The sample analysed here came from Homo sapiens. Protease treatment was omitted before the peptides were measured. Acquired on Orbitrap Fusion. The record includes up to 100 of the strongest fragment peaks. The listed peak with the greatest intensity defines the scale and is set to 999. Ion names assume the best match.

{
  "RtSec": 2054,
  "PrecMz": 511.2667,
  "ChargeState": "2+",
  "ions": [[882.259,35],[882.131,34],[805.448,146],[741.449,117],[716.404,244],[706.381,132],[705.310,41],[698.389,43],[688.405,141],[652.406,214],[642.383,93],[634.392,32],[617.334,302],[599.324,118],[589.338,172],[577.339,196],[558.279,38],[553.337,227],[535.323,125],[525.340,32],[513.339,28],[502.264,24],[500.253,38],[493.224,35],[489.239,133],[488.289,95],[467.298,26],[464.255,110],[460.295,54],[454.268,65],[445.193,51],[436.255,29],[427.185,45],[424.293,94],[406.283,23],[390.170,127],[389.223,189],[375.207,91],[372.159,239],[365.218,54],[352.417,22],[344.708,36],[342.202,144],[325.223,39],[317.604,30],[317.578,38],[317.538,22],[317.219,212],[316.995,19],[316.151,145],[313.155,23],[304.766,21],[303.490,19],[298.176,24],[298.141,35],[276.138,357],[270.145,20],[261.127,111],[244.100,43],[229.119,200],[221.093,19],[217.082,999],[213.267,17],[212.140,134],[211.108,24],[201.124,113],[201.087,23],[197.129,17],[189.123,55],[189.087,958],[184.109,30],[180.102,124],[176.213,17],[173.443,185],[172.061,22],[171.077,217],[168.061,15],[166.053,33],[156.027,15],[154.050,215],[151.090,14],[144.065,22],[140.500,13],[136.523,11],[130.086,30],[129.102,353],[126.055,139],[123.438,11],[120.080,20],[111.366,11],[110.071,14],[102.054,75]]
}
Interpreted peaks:
ion	m/z
y2	189.123
y3	317.219
y4	464.255
y5	577.339
y6	706.381
y7	805.448
b2	217.082
b3	316.151
b4	445.193
b5	558.279
b6	705.310
y5-CH4SO	513.339
y6-CH4SO	642.383
y7-CH4SO	741.449
b3-H2O	298.141
b4-H2O	427.185
a2	189.087
p-H2O²⁺	502.264
internal-VEL	342.202
internal-ELM(+15.99)-H2O	372.159
internal-M(+15.99)KV	375.207
internal-LM(+15.99)K	389.223
internal-ELM(+15.99)	390.170
internal-LM(+15.99)KV	488.289
internal-VELM(+15.99)	489.239
E immonium	102.054
Best candidate: SEVELM(+15.99)KVA
Certainty: 99%
Modifications: oxidation on M6 | Chemical formula: C43H76N10O16S | Calculated mass: 1020.5161 Da | Share of listed intensity explained: 47% | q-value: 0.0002 | Source protein: Ornithine decarboxylase (ODC1, P11926) | Residues: 135-143 | Organism: Homo sapiens | Residues whose order the peaks leave open: S1-E2, V8-A9